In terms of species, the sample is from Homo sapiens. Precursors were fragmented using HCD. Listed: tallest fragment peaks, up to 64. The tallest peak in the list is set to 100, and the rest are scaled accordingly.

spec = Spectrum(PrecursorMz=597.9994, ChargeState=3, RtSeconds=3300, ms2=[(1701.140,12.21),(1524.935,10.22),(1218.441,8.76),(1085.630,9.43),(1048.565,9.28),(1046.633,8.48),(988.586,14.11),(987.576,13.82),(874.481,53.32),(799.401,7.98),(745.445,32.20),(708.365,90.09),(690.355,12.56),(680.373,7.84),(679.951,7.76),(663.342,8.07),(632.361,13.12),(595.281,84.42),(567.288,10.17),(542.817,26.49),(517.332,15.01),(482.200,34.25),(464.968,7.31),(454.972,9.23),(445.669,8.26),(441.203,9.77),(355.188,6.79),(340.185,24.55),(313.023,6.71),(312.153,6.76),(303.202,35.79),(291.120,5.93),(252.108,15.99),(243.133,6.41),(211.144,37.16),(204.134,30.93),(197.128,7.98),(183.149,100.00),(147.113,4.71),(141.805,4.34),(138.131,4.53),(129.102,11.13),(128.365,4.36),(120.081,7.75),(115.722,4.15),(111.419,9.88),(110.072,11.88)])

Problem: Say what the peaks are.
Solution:
* 147.113 = y1+
* 204.134 = y2+
* 303.202 = y3+
* 517.332 = y5+
* 632.361 = y6+
* 745.445 = y7+
* 874.481 = y8+
* 987.576 = y9+
* 542.817 = y10++
* 252.108 = b2+
* 482.200 = b4+
* 595.281 = b5+
* 708.365 = b6+
* 129.102 = y1-H2O+
* 690.355 = b6-H2O+
* 567.288 = a5+
* 680.373 = a6+
* 183.149 = internal LP-CO
* 211.144 = internal LP
* 243.133 = internal EL
* 340.185 = internal PIE
* 110.072 = H immonium
* 988.586 = y9+ isotope

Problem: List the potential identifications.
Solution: HNTELLPIELDTLVGK
ID confidence: near certain

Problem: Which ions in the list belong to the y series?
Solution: y1, y2, y3, y5, y6, y7, y8, y9 and y10.

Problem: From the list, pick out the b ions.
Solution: b2, b4, b5 and b6.

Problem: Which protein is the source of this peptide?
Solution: TGF-beta receptor type-2 (TGFBR2, P37173), residues 237 to 252.

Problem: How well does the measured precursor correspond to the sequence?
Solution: Computed m/z 597.9999, giving -0.8 ppm error.